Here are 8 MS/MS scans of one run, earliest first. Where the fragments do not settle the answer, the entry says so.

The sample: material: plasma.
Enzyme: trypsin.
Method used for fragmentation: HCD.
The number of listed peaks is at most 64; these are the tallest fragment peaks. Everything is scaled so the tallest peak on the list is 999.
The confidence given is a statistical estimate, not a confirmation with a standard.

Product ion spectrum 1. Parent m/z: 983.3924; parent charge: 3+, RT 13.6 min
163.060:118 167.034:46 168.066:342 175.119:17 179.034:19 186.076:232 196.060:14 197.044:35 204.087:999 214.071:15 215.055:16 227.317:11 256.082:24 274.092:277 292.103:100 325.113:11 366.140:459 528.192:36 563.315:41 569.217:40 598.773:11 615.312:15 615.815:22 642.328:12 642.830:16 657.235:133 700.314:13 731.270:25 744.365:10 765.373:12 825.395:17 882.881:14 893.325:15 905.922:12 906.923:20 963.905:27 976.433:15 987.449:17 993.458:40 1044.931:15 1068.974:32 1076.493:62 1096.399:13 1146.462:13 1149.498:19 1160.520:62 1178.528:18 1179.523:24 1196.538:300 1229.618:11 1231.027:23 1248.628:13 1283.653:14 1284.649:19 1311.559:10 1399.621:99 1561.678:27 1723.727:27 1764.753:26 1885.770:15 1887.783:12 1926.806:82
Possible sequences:
1) N[Glycan:HexNAc5Hex4NeuAc1]NSDISSTR: 90%
Chemical formula: C112H186N20O71 | Precursor error: -0.2 ppm | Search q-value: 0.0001
Ions assigned: 168.066 (HexNAc-2H2O); 175.119 (y1); 186.076 (HexNAc-H2O); 204.087 (HexNAc); 274.092 (NeuAc-H2O); 292.103 (NeuAc); 366.140 (HexHexNAc); 528.192 (Hex2HexNAc); 563.315 (y5); 598.773 (Y1 2+); 657.235 (HexHexNAcNeuAc); 700.314 (Y2 2+); 765.373 (y7); 993.458 (Y0); 1196.538 (Y1); 1399.621 (Y2); 1561.678 (Y3); 1723.727 (Y4); 1885.770 (Y5)

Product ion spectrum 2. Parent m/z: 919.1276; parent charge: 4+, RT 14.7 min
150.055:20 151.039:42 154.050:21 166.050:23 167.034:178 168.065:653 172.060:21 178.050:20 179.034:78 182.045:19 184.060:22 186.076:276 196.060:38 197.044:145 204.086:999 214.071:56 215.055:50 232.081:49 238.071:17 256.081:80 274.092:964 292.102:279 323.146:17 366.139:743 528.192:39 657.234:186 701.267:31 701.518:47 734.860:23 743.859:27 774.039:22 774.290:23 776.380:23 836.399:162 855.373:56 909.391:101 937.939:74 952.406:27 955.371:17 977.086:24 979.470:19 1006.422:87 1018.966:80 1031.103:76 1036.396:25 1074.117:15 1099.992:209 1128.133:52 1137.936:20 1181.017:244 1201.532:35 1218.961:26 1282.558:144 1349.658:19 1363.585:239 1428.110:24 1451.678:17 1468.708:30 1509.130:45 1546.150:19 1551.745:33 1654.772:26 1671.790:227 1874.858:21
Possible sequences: no reliable match

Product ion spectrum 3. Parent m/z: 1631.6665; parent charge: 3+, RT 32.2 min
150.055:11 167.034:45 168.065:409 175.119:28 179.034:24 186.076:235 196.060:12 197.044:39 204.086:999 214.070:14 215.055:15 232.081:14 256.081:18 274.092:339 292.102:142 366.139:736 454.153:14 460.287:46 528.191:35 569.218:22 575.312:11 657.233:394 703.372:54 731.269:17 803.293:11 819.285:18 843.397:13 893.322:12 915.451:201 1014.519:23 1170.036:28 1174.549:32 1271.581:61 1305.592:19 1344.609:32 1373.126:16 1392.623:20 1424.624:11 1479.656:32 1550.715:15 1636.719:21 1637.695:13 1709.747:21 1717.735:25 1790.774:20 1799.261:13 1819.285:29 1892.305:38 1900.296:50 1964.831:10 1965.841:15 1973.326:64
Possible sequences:
1) GLTFQQN[Glycan:HexNAc5Hex5Fuc1NeuAc2]ASSMC[Carbamidomethyl]VPDQDTAIR: 90%
Chemical formula: C194H314N36O105S2 | Precursor error: -0.0 ppm | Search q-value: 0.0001
Ions assigned: 168.065 (HexNAc-2H2O); 175.119 (y1); 186.076 (HexNAc-H2O); 204.086 (HexNAc); 274.092 (NeuAc-H2O); 292.102 (NeuAc); 366.139 (HexHexNAc); 460.287 (y4); 528.191 (Hex2HexNAc); 575.312 (y5); 657.233 (HexHexNAcNeuAc); 703.372 (y6); 843.397 (b8-NH3); 915.451 (y8); 1014.519 (y9); 1170.036 (Y0 2+); 1174.549 (y10); 1271.581 (Y1 2+); 1305.592 (y11); 1344.609 (Y1+Fuc 2+); 1373.126 (Y2 2+); 1392.623 (y12); 1424.624 (b13); 1479.656 (y13); 1636.719 (b15)

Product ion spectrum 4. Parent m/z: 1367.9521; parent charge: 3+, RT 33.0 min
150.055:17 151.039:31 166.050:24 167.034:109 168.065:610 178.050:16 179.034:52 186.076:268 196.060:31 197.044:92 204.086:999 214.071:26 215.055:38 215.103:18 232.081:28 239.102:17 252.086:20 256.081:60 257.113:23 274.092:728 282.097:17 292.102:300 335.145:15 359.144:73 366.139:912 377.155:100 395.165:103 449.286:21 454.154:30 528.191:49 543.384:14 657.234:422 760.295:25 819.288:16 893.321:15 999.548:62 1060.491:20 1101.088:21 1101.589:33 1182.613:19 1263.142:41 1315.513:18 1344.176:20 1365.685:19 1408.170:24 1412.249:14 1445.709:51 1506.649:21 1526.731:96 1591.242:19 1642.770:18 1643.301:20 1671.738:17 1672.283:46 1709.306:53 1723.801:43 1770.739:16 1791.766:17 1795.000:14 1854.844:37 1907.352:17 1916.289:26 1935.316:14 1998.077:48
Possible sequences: unidentified

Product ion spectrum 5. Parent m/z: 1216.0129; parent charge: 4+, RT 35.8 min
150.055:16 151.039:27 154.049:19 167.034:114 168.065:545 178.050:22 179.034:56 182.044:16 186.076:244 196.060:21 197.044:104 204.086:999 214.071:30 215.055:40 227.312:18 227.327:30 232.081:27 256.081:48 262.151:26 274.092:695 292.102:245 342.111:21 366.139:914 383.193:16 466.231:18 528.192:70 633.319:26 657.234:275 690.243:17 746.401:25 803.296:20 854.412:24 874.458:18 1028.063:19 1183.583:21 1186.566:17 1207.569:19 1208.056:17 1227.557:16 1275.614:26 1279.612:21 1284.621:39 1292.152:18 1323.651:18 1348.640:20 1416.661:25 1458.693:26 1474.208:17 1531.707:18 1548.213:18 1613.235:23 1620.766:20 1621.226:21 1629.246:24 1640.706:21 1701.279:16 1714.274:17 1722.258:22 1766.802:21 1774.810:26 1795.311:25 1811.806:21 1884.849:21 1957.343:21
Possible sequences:
1) AALAAFNAQNNGSNFQLEEISR, glycosylated (about 2496 Da of glycan, composition uncertain): 90%
Ions assigned: 168.065 (HexNAc-2H2O); 186.076 (HexNAc-H2O); 204.086 (HexNAc); 262.151 (y2); 274.092 (NeuAc-H2O); 292.102 (NeuAc); 366.139 (HexHexNAc); 528.192 (Hex2HexNAc); 633.319 (y5); 657.234 (HexHexNAcNeuAc); 746.401 (y6); 874.458 (y7); 1279.612 (y11); 1284.621 (Y1 2+); 1548.213 (Y4 2+); 1629.246 (Y5 2+)

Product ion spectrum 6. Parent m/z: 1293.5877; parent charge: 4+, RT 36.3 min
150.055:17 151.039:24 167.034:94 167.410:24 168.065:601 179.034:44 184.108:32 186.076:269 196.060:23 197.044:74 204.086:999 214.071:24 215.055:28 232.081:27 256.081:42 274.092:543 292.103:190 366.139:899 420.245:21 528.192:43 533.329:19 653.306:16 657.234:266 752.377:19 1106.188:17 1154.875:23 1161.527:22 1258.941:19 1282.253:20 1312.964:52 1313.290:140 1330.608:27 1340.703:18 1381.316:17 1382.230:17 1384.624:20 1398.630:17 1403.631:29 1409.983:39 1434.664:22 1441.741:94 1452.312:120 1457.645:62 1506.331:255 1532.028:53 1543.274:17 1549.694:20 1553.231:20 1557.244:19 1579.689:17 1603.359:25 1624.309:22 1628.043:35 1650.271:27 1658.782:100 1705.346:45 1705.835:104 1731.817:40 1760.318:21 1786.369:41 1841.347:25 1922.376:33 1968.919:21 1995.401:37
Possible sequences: unknown

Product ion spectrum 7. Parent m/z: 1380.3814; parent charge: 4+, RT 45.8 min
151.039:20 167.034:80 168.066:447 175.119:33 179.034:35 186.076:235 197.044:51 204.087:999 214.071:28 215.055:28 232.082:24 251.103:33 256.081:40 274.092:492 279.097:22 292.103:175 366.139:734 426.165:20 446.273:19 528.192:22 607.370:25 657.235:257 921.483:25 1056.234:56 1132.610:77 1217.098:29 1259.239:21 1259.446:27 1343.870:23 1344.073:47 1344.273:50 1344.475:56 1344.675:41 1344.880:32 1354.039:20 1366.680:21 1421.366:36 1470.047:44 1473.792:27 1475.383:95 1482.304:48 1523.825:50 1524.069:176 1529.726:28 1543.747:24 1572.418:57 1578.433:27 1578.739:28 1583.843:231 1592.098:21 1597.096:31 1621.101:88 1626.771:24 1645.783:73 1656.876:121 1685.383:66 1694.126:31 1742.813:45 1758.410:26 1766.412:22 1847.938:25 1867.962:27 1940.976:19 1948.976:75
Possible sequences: unassigned

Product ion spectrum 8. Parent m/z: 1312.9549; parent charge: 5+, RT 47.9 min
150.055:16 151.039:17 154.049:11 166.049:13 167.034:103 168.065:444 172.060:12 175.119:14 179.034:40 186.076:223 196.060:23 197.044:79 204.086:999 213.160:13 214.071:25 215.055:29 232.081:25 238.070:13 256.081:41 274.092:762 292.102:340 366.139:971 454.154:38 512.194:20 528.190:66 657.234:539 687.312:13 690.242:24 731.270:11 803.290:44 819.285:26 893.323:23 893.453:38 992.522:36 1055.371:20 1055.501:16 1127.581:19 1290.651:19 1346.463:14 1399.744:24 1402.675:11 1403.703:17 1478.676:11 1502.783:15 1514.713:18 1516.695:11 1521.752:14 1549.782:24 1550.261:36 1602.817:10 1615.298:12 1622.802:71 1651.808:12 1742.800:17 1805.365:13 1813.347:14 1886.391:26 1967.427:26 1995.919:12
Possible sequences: not identified